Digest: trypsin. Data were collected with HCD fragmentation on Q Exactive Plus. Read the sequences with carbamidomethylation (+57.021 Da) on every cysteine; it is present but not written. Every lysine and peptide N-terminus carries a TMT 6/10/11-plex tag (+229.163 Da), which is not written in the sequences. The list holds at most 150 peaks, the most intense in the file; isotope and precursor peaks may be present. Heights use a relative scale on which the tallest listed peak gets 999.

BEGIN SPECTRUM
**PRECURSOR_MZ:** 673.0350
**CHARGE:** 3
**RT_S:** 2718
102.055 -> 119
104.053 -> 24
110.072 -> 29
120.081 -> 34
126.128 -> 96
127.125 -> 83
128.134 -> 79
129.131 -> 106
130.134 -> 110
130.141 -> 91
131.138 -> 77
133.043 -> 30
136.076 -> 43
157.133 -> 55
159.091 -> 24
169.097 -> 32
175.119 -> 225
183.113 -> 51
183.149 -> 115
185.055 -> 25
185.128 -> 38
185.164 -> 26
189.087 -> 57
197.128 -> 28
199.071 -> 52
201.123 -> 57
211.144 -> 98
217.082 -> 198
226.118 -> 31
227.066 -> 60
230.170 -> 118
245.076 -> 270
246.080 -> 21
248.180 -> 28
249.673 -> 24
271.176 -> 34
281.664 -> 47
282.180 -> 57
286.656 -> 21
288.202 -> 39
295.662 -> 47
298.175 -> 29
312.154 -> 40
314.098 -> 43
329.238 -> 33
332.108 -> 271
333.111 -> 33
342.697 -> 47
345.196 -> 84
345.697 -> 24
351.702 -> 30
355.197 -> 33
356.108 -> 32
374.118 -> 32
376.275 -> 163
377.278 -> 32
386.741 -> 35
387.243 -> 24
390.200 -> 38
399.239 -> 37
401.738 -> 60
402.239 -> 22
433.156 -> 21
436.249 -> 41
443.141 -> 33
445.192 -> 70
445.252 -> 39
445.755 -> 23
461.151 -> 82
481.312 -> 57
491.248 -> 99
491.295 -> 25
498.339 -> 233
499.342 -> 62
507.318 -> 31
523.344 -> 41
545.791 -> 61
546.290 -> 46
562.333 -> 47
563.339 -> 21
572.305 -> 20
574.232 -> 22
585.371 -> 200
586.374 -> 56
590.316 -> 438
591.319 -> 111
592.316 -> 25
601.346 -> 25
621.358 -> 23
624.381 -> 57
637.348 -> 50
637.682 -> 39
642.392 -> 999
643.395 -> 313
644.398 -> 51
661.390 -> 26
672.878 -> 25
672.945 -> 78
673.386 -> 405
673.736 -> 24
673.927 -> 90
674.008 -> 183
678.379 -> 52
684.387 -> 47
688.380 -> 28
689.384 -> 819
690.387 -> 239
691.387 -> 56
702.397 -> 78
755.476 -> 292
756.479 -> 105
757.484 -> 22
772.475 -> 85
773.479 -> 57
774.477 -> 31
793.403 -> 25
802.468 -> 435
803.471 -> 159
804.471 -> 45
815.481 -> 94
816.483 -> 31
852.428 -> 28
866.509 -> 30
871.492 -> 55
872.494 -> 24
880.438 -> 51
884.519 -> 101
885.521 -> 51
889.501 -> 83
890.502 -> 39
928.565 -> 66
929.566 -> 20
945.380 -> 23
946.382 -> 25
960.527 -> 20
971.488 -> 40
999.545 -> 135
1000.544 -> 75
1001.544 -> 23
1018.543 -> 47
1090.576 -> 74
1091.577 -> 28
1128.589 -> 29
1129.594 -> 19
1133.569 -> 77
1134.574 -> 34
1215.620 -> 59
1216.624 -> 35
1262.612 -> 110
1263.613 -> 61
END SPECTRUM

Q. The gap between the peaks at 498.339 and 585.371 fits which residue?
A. The residue mass of serine (S) is 87.032, which matches the gap of 87.032.

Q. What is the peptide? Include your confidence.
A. {"CTVVISEDEIGSPLIR": "99%"}

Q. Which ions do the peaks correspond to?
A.
102.055 → imm E
126.128 → reporter ion
127.125 → reporter ion
128.134 → reporter ion
129.131 → reporter ion
130.134 → reporter ion
130.141 → reporter ion
131.138 → reporter ion
133.043 → imm C(cam)
175.119 → y1
183.113 → int TV-H2O
183.149 → int PL-CO
189.087 → int SE-CO
199.071 → int SE-H2O
201.123 → int TV
211.144 → int PL
217.082 → int SE
227.066 → int ED-H2O
230.170 → tag ion
245.076 → int ED
246.080 → int ED M+1
249.673 → y4++
271.176 → y2-NH3
288.202 → y2
298.175 → int SPL
314.098 → int SED-H2O
332.108 → int SED
333.111 → int SED M+1
355.197 → int IGSP
356.108 → int EDE-H2O
374.118 → int EDE
390.200 → b1
445.192 → int ISED
461.151 → int SEDE
481.312 → y4-NH3
491.248 → b2
498.339 → y4
499.342 → y4 M+1
572.305 → b3-H2O
585.371 → y5
586.374 → y5 M+1
590.316 → b3
591.319 → b3 M+1
624.381 → y6-H2O
642.392 → y6
643.395 → y6 M+1
644.398 → y6 M+2
661.390 → a4
689.384 → b4
690.387 → b4 M+1
691.387 → b4 M+2
755.476 → y7
756.479 → y7 M+1
757.484 → y7 M+2
774.477 → a5
802.468 → b5
803.471 → b5 M+1
804.471 → b5 M+2
866.509 → y8-H2O
871.492 → b6-H2O
872.494 → b6-H2O M+1
884.519 → y8
885.521 → y8 M+1
889.501 → b6
890.502 → b6 M+1
999.545 → y9
1000.544 → y9 M+1
1001.544 → y9 M+2
1018.543 → b7
1128.589 → y10
1129.594 → y10 M+1
1133.569 → b8
1134.574 → b8 M+1
1215.620 → y11
1216.624 → y11 M+1
1262.612 → b9
1263.613 → b9 M+1

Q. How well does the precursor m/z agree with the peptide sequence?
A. The theoretical m/z is 673.0328, which gives an error of +3.3 ppm.

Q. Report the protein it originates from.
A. 2-oxoacid:ferredoxin oxidoreductase subunit gamma (DQK91_04195, A0A6P1ZJW5), residues 52 to 67.

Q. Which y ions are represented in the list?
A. y1, y2, y4, y5, y6, y7, y8, y9, y10 and y11.